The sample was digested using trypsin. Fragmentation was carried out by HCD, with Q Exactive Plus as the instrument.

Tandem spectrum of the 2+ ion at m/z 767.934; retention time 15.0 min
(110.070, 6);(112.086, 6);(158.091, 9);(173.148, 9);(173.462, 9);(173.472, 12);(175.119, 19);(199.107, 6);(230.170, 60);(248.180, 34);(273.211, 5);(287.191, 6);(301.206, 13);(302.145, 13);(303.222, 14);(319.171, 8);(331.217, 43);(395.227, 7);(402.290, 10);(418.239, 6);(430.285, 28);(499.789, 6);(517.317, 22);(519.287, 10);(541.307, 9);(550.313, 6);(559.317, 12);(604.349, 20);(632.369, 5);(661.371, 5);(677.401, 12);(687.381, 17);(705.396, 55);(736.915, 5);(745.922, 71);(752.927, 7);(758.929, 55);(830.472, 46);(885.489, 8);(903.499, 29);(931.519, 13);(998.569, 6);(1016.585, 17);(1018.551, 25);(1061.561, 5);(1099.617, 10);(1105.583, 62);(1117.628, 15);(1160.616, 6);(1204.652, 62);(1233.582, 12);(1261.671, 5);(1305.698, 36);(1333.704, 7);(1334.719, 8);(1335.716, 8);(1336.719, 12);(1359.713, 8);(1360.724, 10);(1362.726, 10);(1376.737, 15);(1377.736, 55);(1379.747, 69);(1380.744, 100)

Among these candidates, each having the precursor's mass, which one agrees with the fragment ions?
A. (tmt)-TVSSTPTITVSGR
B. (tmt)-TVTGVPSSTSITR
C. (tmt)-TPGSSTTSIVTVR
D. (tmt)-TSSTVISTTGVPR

Which one? A, (tmt)-TVSSTPTITVSGR. Matches (b and y ions) = 18 for A, 5 for B, 6 for C and 7 for D.

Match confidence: 99%
Labelled peaks:
| m/z | ion |
|---|---|
| 112.086 | Imm-R-NH3 |
| 158.091 | y1-NH3 |
| 175.119 | y1 |
| 199.107 | internal TP |
| 230.170 | whole tag |
| 302.145 | y3-NH3 |
| 303.222 | a1 |
| 319.171 | y3 |
| 331.217 | b1 |
| 402.290 | a2 |
| 418.239 | y4 |
| 430.285 | b2 |
| 517.317 | b3 |
| 519.287 | y5 |
| 604.349 | b4 |
| 632.369 | y6 |
| 677.401 | a5 |
| 687.381 | b5-H2O |
| 705.396 | b5 |
| 758.929 | prec-H2O^2 |
| 830.472 | y8 |
| 885.489 | b7-H2O |
| 903.499 | b7 |
| 931.519 | y9 |
| 998.569 | b8-H2O |
| 1016.585 | b8 |
| 1018.551 | y10 |
| 1099.617 | b9-H2O |
| 1105.583 | y11 |
| 1117.628 | b9 |
| 1204.652 | y12 |